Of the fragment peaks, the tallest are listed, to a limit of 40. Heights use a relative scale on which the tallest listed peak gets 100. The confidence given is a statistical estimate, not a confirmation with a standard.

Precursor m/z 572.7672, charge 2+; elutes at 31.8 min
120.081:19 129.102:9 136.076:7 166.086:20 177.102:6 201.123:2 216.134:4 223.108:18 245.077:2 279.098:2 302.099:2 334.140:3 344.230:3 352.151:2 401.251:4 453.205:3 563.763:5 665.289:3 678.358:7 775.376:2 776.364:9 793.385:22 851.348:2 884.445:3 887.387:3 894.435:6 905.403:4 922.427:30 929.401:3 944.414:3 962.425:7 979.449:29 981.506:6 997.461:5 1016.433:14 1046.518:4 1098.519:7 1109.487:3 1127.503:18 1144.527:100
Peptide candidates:
1. KSKGNYDEGF	confident
PTMs: none; Bonds covered: 8 of 9; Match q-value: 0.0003; Neutral mass: 1143.520 Da
What each peak is:
ion	m/z
y1	166.09
y2	223.11
y3	352.15
y8	929.40
y9	1016.43
b2	216.13
b3	344.23
b4	401.25
b6	678.36
b7	793.39
b8	922.43
b9	979.45
y3-H2O	334.14
b7-H2O	775.38
b7-NH3	776.36
b8-NH3	905.40
b8-NH3++	453.21
b9-NH3	962.43
a8	894.44
precursor-H2O++	563.76
precursor	1144.53
int DE	245.08
int YD	279.10
int DEG	302.10
immonium F	120.08
immonium Y	136.08

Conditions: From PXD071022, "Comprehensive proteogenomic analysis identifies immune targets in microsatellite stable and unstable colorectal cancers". Material from Homo sapiens was analysed. Conditions of this sample: material: primary tumor tissue (colon); clinical group: colorectal adenocarcinoma; extract: HLA class I peptides (W6/32 immunoprecipitation). No protease was used to prepare these peptides. Instrument | Orbitrap Ascend.